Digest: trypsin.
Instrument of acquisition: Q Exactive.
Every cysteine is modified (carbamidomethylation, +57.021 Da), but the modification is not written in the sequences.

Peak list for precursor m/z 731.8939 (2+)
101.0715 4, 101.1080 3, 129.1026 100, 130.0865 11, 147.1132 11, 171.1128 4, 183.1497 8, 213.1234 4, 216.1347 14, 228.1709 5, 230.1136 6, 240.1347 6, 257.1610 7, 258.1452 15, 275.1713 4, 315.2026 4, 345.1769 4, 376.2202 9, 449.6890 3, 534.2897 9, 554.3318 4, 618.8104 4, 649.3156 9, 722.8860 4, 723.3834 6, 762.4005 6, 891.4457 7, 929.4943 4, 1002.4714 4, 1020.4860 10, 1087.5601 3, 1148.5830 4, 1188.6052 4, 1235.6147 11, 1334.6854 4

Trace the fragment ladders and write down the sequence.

A neutral mass of 1461.773 Da follows from the precursor at m/z 731.8939 with charge 2+.

y series from the C-terminal end, starting value H2O + H+ (19.018):
y1 147.1132: +128.0954 = K
y2 275.1713: +128.0581 = Q
y3 376.2202: +101.0489 = T
y5 534.2897: +158.0695 = tentatively A + S, or G + T, order unknown
y6 649.3156: +115.0259 = D
y7 762.4005: +113.0849 = L/I
y8 891.4457: +129.0452 = E
y9 1020.4860: +129.0403 = E
y10 1148.5830: +128.0970 = K
y11 1235.6147: +87.0317 = S
y12 1334.6854: +99.0707 = V
From the last y ion to the whole peptide (MH+): 128.10 = K

The b series goes from the N-terminus, and its starting value is a proton (1.007):
b2 228.1709: +227.1636 = tentatively K + V, order unknown
b3 315.2026: +87.0317 = S
b? 929.4943: +614.2917 = an open gap
b? 1087.5601: +158.0658 = tentatively A + S, or G + T, order unknown
b? 1188.6052: +101.0451 = T
Step from the final b ion to the whole peptide (MH+ - H2O): 256.16 = tentatively K + Q, order unknown

So far the sequence reads KVSKEELD[gap 158.0658]TQK, with masses in place of the unread parts. Read L as L or I.

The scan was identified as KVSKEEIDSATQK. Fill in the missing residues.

- SA: calculated 158.069, observed 158.0658
The whole peptide comes to 1461.767 Da, against 1461.773 measured.

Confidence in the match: firm, 99%
Fragment annotation:
mz,ion
129.1026,y1-H2O
258.1452,y2-NH3
216.1347,internal-SK
130.0865,y1-NH3
1235.6147,y11
147.1132,y1
1020.4860,y9
534.2897,y5
376.2202,y3
649.3156,y6
257.1610,y2-H2O
891.4457,y8
230.1136,internal-TQ
762.4005,y7
723.3834,p-NH3 2+
228.1709,b2
101.0715,imm Q
315.2026,b3
1002.4714,y9-H2O
275.1713,y2
929.4943,b8
1334.6854,y12
1188.6052,b11
722.8860,p-H2O 2+
1148.5830,y10
345.1769,internal-SKE
554.3318,b5-H2O
101.1080,a1
1087.5601,b10